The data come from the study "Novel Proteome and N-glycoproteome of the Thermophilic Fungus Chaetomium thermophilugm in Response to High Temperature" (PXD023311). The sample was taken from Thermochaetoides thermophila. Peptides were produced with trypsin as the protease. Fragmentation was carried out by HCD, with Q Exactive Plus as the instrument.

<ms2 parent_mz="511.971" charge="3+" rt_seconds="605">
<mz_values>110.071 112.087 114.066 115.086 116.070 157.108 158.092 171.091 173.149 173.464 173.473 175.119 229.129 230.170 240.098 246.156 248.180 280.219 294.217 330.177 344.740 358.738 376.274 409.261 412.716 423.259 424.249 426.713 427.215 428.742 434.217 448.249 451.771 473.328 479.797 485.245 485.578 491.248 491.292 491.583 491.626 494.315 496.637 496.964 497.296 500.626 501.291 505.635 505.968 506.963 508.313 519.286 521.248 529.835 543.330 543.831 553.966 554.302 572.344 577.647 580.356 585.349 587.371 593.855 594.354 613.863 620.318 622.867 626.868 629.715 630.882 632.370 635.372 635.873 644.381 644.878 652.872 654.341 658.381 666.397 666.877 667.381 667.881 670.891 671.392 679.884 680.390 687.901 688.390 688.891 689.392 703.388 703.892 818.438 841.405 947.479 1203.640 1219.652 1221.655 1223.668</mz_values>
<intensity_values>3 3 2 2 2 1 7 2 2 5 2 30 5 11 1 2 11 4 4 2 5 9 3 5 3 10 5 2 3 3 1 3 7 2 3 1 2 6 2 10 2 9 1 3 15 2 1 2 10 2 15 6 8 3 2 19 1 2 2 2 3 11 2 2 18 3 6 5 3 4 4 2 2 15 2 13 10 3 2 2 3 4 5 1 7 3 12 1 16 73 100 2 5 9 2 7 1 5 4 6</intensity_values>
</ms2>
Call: [TMT6plex]-K[TMT6plex]EEGLATTAR
Assignment confidence: 99%
Calculated monoisotopic mass: 1532.8928 Da; Cleavages seen: 9 of 9; Observed mass: 1532.891 Da; Residues the ladder does not order: none
Assignments: 112.09 is imm(R-NH3), 157.11 is y1-H2O, 158.09 is y1-NH3, 175.12 is y1, 229.13 is y2-NH3, 230.17 is cleaved tag, 246.16 is y2, 294.22 is b1++, 330.18 is y3-NH3, 358.74 is b2++, 423.26 is b3++, 448.25 is y4, 451.77 is b4++, 505.97 is parent-H2O+++, 508.31 is b5++, 519.29 is y5, 543.83 is b6++, 585.35 is b7-H2O++, 594.35 is b7++, 632.37 is y6, 635.87 is b8-H2O++, 644.88 is b8++, 680.39 is b9++, 689.39 is y7, 818.44 is y8, 947.48 is y9